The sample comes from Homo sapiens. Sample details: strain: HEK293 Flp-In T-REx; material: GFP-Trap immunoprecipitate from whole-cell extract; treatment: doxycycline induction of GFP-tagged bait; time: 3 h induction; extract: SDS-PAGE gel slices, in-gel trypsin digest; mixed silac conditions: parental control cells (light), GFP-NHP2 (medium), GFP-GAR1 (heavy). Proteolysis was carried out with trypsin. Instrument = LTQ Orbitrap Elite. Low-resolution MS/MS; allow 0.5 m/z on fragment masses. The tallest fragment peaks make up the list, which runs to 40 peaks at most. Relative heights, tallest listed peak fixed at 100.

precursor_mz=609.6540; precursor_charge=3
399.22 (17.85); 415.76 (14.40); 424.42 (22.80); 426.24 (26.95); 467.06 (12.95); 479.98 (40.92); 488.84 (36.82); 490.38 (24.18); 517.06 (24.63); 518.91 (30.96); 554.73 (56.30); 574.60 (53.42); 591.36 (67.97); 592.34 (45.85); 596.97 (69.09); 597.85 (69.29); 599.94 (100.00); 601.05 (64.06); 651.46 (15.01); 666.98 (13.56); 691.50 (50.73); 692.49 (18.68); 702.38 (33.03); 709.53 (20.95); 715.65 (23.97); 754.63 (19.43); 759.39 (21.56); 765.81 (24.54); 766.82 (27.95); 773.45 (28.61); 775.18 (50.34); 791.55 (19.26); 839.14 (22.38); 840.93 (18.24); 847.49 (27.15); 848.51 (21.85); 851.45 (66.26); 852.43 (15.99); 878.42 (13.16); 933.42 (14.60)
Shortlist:
- EIVHIQAGQC(+57.02)GNQIGAK(+4.03) - 0.50
- EIVHLQAGQC(+57.02)GNQIGAK(+4.03) - 0.50
Measured neutral mass: 1825.940 Da
Peak labels, taking the likeliest candidate:
399.22 (17.85) (unknown); 415.76 (14.40) (b8-H2O^2); 424.42 (22.80) (unknown); 426.24 (26.95) (y8^2); 467.06 (12.95) (unknown); 479.98 (40.92) (unknown); 488.84 (36.82) (b9^2); 490.38 (24.18) (y9^2); 517.06 (24.63) (unknown); 518.91 (30.96) (y10^2); 554.73 (56.30) (y11^2); 574.60 (53.42) (unknown); 591.36 (67.97) (unknown); 592.34 (45.85) (unknown); 596.97 (69.09) (unknown); 597.85 (69.29) (unknown); 599.94 (100.00) (unknown); 601.05 (64.06) (unknown); 651.46 (15.01) (unknown); 666.98 (13.56) (unknown); 691.50 (50.73) (y7); 692.49 (18.68) (y7+i); 702.38 (33.03) (b6-H2O); 709.53 (20.95) (b13-H2O^2); 715.65 (23.97) (unknown); 754.63 (19.43) (unknown); 759.39 (21.56) (unknown); 765.81 (24.54) (unknown); 766.82 (27.95) (unknown); 773.45 (28.61) (b7-H2O); 775.18 (50.34) (b14^2); 791.55 (19.26) (b7); 839.14 (22.38) (b16^2); 840.93 (18.24) (unknown); 847.49 (27.15) (unknown); 848.51 (21.85) (unknown); 851.45 (66.26) (y8); 852.43 (15.99) (y8+i); 878.42 (13.16) (unknown); 933.42 (14.60) (unknown)